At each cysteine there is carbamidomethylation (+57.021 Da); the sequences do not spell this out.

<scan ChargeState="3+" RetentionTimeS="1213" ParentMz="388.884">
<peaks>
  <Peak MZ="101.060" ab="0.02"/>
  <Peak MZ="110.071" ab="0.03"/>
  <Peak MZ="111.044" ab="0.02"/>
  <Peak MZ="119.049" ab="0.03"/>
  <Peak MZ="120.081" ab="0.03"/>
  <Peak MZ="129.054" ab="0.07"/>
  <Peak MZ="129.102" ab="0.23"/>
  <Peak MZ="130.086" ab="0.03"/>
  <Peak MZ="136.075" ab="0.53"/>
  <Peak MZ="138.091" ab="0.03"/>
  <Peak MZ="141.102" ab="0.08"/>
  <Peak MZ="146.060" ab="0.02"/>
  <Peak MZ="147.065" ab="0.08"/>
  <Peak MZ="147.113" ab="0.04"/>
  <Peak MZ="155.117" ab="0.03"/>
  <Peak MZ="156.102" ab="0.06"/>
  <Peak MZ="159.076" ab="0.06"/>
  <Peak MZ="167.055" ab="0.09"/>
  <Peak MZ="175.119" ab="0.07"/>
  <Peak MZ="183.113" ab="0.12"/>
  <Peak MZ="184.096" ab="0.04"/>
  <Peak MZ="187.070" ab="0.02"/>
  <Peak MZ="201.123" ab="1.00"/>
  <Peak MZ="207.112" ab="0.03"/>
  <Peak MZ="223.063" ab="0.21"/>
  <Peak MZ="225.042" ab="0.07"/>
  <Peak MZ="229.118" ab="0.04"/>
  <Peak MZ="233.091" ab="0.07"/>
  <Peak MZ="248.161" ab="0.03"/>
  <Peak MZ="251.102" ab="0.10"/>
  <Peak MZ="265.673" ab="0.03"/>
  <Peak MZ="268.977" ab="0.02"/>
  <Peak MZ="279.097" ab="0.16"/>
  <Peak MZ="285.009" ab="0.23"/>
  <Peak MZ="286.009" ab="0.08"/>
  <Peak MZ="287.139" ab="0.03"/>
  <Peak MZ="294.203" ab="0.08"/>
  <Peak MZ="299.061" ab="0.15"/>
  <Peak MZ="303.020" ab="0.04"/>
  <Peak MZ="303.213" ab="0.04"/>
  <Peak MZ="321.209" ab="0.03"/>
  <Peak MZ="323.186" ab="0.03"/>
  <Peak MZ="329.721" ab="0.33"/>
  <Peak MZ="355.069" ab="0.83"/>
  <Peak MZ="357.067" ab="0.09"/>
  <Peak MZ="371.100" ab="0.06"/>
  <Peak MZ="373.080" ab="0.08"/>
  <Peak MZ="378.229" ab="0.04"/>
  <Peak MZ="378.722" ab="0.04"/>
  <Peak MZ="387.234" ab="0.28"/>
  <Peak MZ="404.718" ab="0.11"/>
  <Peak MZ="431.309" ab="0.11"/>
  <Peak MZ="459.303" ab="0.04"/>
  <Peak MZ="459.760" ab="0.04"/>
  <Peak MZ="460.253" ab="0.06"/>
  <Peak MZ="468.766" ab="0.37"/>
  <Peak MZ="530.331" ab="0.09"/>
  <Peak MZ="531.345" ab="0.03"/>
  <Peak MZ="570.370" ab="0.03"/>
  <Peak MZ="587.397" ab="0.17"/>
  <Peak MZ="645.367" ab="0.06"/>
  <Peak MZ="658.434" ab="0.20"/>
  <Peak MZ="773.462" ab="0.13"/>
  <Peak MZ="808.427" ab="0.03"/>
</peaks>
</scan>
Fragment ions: y_1 +K (147.113), y_2 +R (303.213), y_3 +K (431.309), y_5 +GV (587.397), y_5++ (294.203), y_6 +A (658.434), y_6++ (329.721), y_7 +D (773.462), y_7++ (387.234), y_8++ +Y (468.766), b_2 +DL (229.118), y_1-H2O (129.102), y_1-NH3 (130.086), y_5-NH3 (570.370), y_6-NH3++ (321.209), y_7-H2O++ (378.229), y_7-NH3++ (378.722), y_8-H2O++ (459.760), y_8-NH3++ (460.253), a_2 (201.123), internal DA-CO (159.076), internal DA (187.070), internal YD-CO (251.102), internal YD (279.097), Y immonium (136.075)
Proposed peptide: DLYDAGVKRK, 99%
Modifications: none
Calculated monoisotopic mass: 1163.6299 Da
Matched intensity: 56%
Bonds covered: 7 of 9
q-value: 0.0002
Residues whose order the peaks leave open: D1-L2, G6-V7

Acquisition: The sample was obtained from Homo sapiens. Protein cleavage by trypsin. Instrument: Orbitrap Exploris 240 (fragmentation by HCD).